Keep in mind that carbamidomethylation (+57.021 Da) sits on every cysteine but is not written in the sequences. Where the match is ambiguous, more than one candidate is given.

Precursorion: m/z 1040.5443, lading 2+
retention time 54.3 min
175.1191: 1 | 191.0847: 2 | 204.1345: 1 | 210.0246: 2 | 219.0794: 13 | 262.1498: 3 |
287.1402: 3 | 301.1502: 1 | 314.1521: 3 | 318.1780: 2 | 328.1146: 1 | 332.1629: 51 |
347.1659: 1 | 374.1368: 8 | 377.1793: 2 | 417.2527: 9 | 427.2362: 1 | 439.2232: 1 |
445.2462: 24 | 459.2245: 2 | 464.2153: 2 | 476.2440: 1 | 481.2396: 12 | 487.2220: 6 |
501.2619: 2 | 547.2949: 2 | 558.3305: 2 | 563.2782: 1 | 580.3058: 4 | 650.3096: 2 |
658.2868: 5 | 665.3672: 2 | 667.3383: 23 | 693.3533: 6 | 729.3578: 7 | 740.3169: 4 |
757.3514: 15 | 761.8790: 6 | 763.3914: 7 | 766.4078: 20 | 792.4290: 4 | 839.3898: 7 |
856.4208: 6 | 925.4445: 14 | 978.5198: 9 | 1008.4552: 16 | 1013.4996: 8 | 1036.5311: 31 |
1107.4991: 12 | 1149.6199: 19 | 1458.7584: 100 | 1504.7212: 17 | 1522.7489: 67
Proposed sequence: SMLIIPEM[Oxidation]IGNVVSVYNGK
Confidence: 0.99
PTMs: oxidation on M8
Error: -0.2 ppm
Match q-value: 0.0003
Protein match: 40S ribosomal protein S15 (PPAR00522_LOCUS2500, A0A7S0UPX5)
Protein positions: 93-111
Precursor neutral mass: 2079.074 Da
Order taken from the database: S1-M2, P6-M8, G10-V12, G18-K19
Marked peaks: 191.0847 a2, 204.1345 y2, 219.0794 b2, 301.1502 y3-NH3, 314.1521 b3-H2O, 318.1780 y3, 332.1629 b3, 374.1368 PEM[Oxidation] internal, 377.1793 VYN internal, 417.2527 a4, 427.2362 b4-H2O, 445.2462 b4, 464.2153 y4-NH3, 481.2396 y4, 487.2220 IPEM[Oxidation] internal, 558.3305 b5, 563.2782 y5-NH3, 580.3058 y5, 650.3096 y6-NH3, 658.2868 PEM[Oxidation]IGN internal, 667.3383 y6, 761.8790 y14++, 766.4078 y7, 1036.5311 y10, 1149.6199 y11, 1458.7584 y14-CH4SO, 1522.7489 y14

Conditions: The specimen is from Polytomella sp. SAG 198.80. The sample: strain: SAG 198.80; material: cells; medium: HAP medium with acetate (1 gC/L); time: exponential growth phase. Cleaved with trypsin. The instrument in this experiment was Q Exactive HF.